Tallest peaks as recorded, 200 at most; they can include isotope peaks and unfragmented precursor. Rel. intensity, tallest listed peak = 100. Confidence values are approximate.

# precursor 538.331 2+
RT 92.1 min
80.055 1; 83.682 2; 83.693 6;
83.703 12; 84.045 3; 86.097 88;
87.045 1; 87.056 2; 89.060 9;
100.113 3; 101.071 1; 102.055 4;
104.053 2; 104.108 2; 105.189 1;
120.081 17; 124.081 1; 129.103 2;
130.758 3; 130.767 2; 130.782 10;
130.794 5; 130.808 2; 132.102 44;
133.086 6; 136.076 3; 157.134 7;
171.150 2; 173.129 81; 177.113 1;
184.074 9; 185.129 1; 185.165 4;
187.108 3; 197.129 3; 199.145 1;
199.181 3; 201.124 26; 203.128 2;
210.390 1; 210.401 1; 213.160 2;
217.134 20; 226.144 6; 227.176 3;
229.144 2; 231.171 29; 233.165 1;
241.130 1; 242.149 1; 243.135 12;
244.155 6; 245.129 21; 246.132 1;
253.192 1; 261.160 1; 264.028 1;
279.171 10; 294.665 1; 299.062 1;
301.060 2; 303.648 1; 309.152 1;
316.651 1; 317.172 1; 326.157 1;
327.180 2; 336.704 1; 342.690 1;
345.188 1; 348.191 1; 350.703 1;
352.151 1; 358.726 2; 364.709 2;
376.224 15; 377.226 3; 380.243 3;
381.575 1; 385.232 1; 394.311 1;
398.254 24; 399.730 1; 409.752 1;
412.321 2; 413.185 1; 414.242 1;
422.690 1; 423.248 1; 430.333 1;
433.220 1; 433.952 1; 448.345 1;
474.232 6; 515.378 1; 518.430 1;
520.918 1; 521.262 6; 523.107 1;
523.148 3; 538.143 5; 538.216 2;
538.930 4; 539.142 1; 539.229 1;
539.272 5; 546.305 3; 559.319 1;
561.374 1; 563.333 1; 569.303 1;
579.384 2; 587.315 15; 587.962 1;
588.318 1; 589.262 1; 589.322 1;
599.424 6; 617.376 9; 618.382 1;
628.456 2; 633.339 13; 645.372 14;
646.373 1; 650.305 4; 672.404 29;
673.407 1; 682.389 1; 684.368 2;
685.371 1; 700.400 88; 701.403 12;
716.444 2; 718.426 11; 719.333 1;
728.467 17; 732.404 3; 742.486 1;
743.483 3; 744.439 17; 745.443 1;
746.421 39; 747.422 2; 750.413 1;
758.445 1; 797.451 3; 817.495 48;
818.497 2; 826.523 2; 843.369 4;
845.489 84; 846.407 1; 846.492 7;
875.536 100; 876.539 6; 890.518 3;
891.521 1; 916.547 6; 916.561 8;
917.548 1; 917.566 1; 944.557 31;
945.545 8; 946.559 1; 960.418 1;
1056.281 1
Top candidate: SLFERLVVL - near certain
Calculated monoisotopic mass: 1074.6437 Da
Protein: Regulator of nonsense transcripts 1 (UPF1, Q92900)
Location: 694-702
Order not fixed by the main ion series: S1-L2
Assignments:
84.045,Imm-E-H2O
86.097,Imm-L/I
102.055,Imm-E
120.081,Imm-F
132.102,y1
171.150,int(VV-CO)
173.129,a2
199.145,int(VV)
201.124,b2
213.160,y2-H2O
231.171,y2
233.165,int(LF-CO)
261.160,int(LF)
317.172,b5++
348.191,b3
364.709,b6-H2O++
414.242,b7-H2O++
423.248,b7++
433.220,int(FER)
546.305,int(LFER)
599.424,y5
633.339,b5
718.426,a6
728.467,y6
746.421,b6
747.422,b6 iso1
817.495,a7
818.497,a7 iso1
845.489,b7
846.492,b7 iso1
875.536,y7
876.539,y7 iso1
916.561,a8
917.566,a8 iso1
944.557,b8

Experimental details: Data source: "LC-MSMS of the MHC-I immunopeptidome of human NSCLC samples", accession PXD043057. Biological source: Homo sapiens. Recorded for this sample: material: lung tumor tissue; clinical group: non-small cell lung carcinoma; extract: MHC class I immunoprecipitation (W6/32), eluted peptides. Enzyme field: none; sample not digested. The peptides were measured on orbitrap.